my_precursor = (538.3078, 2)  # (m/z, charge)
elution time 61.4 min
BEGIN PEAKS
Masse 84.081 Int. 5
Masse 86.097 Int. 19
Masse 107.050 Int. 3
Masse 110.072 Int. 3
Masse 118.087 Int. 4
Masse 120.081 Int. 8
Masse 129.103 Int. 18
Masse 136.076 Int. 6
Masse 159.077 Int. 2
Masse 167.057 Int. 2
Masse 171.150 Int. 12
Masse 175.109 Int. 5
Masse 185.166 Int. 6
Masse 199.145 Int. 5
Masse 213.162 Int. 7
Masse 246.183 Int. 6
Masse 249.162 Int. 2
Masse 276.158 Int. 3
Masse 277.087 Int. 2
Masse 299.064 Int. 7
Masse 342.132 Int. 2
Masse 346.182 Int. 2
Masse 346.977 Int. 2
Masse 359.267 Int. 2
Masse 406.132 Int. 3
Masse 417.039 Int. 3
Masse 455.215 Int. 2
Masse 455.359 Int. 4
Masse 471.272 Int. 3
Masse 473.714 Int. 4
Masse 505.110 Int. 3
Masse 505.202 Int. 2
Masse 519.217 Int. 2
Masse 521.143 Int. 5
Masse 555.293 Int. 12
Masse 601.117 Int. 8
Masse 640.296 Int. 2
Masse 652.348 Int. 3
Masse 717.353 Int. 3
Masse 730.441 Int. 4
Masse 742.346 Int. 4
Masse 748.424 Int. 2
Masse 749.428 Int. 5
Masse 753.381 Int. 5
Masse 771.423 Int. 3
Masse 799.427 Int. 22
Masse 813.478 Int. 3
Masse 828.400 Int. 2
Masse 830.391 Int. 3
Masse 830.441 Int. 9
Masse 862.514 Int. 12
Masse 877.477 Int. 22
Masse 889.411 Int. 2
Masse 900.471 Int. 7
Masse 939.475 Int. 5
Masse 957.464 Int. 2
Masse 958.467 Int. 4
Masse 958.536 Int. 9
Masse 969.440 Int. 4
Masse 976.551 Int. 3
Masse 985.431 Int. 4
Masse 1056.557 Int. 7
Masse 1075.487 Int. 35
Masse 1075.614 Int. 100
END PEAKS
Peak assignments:
imm(K-NH3)	84.08
imm(L/I)	86.10
y1	118.09
a2	171.15
b2	199.15
y2	246.18
b3	346.18
y3	359.27
M(+15.99)EE internal	406.13
VM(+15.99)EE internal	505.20
M(+15.99)EEL internal	519.22
b6	717.35
y6	730.44
y7-CH4SO	813.48
b7	830.44
y7	877.48
b8	958.54
y8	976.55
parent	1075.61
Rank 1: VVM(+15.99)EELLKV [confident]
Chemical formula: C48H86N10O15S | Calculated monoisotopic mass: 1074.5995 Da | Bonds covered: 6 of 8 | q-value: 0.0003 | Organism: Homo sapiens | Residues the ladder does not order: E4-L6

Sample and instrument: Species: Homo sapiens. Experimental condition: run type: fraction series; strain: SK-N-MC expressing HLA-A*02:01; material: cells; health: Ewing sarcoma; treatment: untreated; extract: HLA class I peptides (bb7.2 immunoprecipitation); fraction: 1. Keep in mind that nobody digested this sample with a protease before measuring it. Tandem mass spectra were obtained on Orbitrap Fusion.